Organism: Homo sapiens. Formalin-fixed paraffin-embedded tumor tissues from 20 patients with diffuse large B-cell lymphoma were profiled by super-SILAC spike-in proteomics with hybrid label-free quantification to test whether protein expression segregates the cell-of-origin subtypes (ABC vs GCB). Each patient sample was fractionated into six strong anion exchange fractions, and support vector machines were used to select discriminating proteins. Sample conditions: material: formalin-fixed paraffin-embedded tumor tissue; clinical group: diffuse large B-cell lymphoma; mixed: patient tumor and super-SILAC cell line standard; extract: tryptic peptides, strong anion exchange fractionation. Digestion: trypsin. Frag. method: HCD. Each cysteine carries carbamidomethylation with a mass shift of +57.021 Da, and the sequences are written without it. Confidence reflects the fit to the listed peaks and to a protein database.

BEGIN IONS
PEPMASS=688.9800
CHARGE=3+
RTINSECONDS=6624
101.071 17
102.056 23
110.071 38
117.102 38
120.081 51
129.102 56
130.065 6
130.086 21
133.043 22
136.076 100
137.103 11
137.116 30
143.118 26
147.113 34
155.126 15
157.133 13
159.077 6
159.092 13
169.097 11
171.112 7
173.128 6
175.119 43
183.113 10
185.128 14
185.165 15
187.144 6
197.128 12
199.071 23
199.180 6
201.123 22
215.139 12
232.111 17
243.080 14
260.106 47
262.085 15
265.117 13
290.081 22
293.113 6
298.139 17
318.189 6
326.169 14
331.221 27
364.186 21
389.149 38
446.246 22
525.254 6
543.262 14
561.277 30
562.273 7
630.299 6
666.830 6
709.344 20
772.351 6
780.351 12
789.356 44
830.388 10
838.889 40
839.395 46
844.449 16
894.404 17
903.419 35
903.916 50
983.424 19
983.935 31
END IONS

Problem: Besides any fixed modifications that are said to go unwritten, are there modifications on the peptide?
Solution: Yes. What should be reported: deamidation on N14.

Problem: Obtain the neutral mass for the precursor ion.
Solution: It is 2063.918 Da, since (m/z − 1.00728) × 3 gives that value.

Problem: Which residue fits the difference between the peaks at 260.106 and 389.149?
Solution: A gap of 129.043 fits glutamate (E), residue mass 129.043.

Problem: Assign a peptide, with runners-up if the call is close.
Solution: VCEVCSAYLGLHDN(deam)DRR
Confidence: 0.99

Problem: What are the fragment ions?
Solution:
mz,ion
102.056,imm(E)
110.071,imm(H)
133.043,imm(C(cam))
136.076,imm(Y)
143.118,LG-CO internal
159.077,SA internal
171.112,LG internal
175.119,y_1
232.111,a_2
260.106,b_2
262.085,CE-CO internal
290.081,CE internal
331.221,y_2
389.149,b_3
446.246,y_3
543.262,y_4-H2O
561.277,y_4
630.299,y_10++
709.344,y_12++
780.351,y_13-H2O++
789.356,y_13++
830.388,y_14-NH3++
838.889,y_14++
839.395,y_14++ iso1
894.404,y_15-H2O++
903.419,y_15++
903.916,y_15++ iso1
983.424,y_16++

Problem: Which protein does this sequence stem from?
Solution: Putative RNA-binding protein Luc7-like 1 (LUC7L, Q9NQ29), residues 189 to 205 (other genes whose proteins hold it: 1).